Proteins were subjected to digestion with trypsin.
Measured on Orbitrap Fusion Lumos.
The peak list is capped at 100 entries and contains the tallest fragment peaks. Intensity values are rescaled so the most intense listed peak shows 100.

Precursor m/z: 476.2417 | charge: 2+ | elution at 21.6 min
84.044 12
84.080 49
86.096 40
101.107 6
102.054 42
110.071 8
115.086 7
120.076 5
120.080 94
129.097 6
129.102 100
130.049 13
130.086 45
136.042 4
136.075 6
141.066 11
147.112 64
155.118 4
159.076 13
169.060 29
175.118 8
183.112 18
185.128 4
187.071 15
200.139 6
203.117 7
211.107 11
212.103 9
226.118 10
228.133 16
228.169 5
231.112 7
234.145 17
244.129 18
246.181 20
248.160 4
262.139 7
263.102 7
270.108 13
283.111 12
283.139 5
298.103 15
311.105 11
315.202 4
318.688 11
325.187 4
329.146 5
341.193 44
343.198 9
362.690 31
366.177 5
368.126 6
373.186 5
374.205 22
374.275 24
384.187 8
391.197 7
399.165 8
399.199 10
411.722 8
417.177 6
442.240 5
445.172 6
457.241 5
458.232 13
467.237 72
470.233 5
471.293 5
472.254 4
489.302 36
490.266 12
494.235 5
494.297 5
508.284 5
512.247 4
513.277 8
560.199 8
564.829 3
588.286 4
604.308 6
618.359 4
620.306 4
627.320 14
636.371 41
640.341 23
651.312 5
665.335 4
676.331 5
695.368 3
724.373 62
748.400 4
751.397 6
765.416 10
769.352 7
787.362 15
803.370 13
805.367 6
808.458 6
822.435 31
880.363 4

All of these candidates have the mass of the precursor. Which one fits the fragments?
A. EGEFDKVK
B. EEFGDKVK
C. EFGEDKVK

A, namely EGEFDKVK.

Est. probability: 0.99
Ion assignments: immonium E-H2O (84.044), immonium K-NH3 (84.080), immonium K (101.107), a(1) (102.054), immonium F (120.080), y(1)-H2O (129.102), y(1)-NH3 (130.086), y(1) (147.112), a(2) (159.076), b(2)-H2O (169.060), b(2) (187.071), y(2)-H2O (228.169), internal DK (244.129), y(2) (246.181), internal FD (263.102), b(3)-H2O (298.103), y(5)^2 (318.688), internal DKV (343.198), y(6)-H2O^2 (374.205), y(3) (374.275), internal FDK (391.197), y(7)^2 (411.722), b(4)-H2O (445.172), p-H2O^2 (467.237), y(4)-H2O (471.293), y(4) (489.302), internal FDKV (490.266), b(5)-H2O (560.199), y(5)-H2O (618.359), y(5) (636.371), y(6) (765.416), b(7)-H2O (787.362), b(7) (805.367), y(7) (822.435)
Likely also present: KAEQFISK, 2+, precursor 475.77. Ions: b(2) (200.139), y(2) (234.145), b(4) (457.241), y(4) (494.297), b(5) (604.308), y(6) (751.397)